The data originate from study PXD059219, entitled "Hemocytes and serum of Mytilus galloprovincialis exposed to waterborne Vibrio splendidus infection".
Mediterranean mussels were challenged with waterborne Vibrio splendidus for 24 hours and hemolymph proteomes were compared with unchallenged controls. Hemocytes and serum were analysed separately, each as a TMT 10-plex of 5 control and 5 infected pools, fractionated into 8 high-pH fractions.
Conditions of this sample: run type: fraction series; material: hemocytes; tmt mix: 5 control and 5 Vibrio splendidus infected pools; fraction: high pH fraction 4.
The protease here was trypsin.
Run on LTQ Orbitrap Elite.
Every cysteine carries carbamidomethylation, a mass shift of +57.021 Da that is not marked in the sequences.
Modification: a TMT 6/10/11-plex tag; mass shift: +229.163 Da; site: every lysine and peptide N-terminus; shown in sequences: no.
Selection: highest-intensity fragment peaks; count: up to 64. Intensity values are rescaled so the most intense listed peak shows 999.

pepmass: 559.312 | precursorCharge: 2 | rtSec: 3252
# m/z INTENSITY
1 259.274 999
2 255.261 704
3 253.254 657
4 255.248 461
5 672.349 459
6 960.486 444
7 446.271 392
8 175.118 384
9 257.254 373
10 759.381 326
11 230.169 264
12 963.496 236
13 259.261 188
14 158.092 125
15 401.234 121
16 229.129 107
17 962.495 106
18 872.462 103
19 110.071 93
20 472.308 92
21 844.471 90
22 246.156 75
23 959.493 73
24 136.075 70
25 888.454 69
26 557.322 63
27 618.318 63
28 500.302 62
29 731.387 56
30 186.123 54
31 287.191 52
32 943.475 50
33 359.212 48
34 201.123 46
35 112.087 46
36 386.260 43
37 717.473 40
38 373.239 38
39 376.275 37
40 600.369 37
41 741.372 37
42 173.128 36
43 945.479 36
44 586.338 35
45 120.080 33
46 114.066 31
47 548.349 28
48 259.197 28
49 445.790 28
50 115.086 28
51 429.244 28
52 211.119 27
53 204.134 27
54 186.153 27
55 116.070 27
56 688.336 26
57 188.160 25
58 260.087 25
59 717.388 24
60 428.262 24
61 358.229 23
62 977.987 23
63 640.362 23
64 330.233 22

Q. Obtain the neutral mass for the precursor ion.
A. The value is 1116.609 Da, the product of (m/z − 1.00728) and 2.

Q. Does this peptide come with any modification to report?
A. Modifications to report: none.

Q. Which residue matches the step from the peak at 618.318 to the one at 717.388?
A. Gap 99.070: valine (V), residue mass 99.068.

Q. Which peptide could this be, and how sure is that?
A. GNVGDSLAR (very strong)

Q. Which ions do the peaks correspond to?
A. 672.349 b5+ | 446.271 y4+ | 175.118 y1+ | 759.381 b6+ | 230.169 whole tag | 158.092 y1-NH3+ | 401.234 b2+ | 229.129 y2-NH3+ | 872.462 b7+ | 472.308 a3+ | 844.471 a7+ | 246.156 y2+ | 557.322 b4+ | 618.318 y6+ | 500.302 b3+ | 731.387 a6+ | 287.191 b1+ | 112.087 imm. R-NH3 | 373.239 a2+ | 741.372 b6-H2O+ | 259.197 a1+ | 429.244 y4-NH3+ | 260.087 int GDS | 717.388 y7+ | 428.262 y4-H2O+

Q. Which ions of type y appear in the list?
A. y1, y2, y4, y6 and y7.

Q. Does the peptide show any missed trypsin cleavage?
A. There are none.

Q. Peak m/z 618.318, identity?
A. m/z 618.318 is labelled y6+, which refers to the last 6 residues (GDSLAR), charge 1+.